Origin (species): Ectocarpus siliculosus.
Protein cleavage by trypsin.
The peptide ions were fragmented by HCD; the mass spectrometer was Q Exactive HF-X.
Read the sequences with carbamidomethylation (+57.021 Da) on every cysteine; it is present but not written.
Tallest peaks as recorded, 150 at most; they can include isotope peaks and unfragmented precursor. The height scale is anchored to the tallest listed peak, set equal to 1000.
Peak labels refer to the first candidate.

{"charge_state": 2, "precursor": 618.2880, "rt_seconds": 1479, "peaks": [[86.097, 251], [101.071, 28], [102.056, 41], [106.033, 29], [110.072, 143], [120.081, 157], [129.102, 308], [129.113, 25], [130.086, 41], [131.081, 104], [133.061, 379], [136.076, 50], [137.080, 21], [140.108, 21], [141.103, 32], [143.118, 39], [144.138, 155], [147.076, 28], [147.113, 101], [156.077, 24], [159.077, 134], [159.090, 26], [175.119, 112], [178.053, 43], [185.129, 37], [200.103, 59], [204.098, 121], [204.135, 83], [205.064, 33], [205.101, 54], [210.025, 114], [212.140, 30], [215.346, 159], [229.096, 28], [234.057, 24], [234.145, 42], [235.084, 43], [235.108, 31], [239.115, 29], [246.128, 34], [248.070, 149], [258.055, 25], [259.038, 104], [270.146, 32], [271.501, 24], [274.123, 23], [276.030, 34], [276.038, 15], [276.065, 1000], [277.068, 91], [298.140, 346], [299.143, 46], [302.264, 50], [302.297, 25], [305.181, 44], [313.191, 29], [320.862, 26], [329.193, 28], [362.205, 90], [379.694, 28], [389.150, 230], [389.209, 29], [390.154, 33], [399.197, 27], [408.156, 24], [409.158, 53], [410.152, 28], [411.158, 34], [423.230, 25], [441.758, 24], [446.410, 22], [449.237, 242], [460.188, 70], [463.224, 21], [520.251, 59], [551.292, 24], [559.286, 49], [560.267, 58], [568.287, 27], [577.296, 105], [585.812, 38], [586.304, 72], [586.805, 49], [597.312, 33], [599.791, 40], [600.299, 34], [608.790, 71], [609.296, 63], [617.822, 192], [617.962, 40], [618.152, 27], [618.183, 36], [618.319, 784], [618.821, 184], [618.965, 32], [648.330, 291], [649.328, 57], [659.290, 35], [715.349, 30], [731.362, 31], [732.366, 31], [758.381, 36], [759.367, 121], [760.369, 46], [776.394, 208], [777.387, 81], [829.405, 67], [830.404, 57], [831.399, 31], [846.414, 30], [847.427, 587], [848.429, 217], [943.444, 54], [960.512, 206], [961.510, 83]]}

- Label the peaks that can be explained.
  y1 +K 147.113, y2 +G 204.135, y3 +T 305.181, y4 +G 362.205, y5 +S 449.237, y6 +Q 577.296, y7 +A 648.330, y8 +Q 776.394, y9 +A 847.427, y10 +I 960.512, b2 +DC 276.065, b3 +I 389.150, b4 +A 460.188, b6 +QA 659.290, y1-H2O 129.102, y1-NH3 130.086, y6-H2O 559.286, y6-NH3 560.267, y8-H2O 758.381, y8-NH3 759.367, y8-H2O 2+ 379.694, b2-H2O 258.055, a2 248.070, internal GT-CO 131.081, internal GT 159.077, internal IA 185.129, internal AQ 200.103, internal CI-CO 246.128, internal CI 274.123, internal AQAQ 399.197, imm(L/I) 86.097, imm(Q) 101.071, b2 isotope 277.068, b3 isotope 390.154, y7 isotope 649.328, y8-NH3 isotope 760.369, y9 isotope 848.429, y10 isotope 961.510

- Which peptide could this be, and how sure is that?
  DCIAQAQSGTGK
Match probability: 0.99

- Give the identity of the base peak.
  Identity of m/z 276.065: b2 - the first 2 residues (DC), charge 1+.